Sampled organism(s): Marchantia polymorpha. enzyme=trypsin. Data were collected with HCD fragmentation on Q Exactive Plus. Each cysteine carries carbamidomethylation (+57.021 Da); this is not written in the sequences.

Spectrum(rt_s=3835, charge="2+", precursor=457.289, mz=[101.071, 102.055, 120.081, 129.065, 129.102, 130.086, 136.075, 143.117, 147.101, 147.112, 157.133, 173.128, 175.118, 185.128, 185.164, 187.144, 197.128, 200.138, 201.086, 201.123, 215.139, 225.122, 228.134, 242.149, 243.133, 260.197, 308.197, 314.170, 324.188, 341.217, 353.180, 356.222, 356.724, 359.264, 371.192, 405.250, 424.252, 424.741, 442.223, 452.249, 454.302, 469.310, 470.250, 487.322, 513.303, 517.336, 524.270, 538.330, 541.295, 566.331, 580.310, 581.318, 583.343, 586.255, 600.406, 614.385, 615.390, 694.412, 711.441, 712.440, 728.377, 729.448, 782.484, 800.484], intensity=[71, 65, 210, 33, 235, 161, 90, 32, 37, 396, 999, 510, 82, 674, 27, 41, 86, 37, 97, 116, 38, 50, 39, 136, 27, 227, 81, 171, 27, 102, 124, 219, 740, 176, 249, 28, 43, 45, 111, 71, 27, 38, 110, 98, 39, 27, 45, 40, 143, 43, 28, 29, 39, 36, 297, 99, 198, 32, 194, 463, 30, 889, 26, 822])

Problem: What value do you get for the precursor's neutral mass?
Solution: The neutral mass is 912.563 Da, from (m/z − 1.00728) × 2.

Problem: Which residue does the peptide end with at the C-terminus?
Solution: It is lysine (K).

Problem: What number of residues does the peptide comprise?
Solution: Peptide length = 8 residues.

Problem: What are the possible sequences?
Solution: LAELQVLK (0.99)

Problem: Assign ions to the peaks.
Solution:
157.133 → a2
729.448 → y6
800.484 → y7
185.128 → b2
147.112 → y1
600.406 → y5
371.192 → internal ELQ
129.102 → y1-H2O
260.197 → y2
356.222 → y6-H2O(2+)
711.441 → y6-H2O
359.264 → y3
314.170 → b3
130.086 → y1-NH3
242.149 → internal LQ
353.180 → internal ELQ-H2O
341.217 → internal LQV
487.322 → y4
201.086 → internal AE
101.071 → imm(Q)
102.055 → imm(E)
225.122 → internal EL-H2O
228.134 → internal QV
215.139 → internal EL-CO
469.310 → y4-H2O
200.138 → internal QV-CO
243.133 → internal EL
454.302 → internal LQVL

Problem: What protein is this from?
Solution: Protease Do-like PDZ domain-containing protein (AXG93_2396s1120, A0A176VEM2), residues 595 to 602; number of other genes with the same peptide: 1.

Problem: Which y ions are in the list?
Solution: y1, y2, y3, y4, y5, y6 and y7.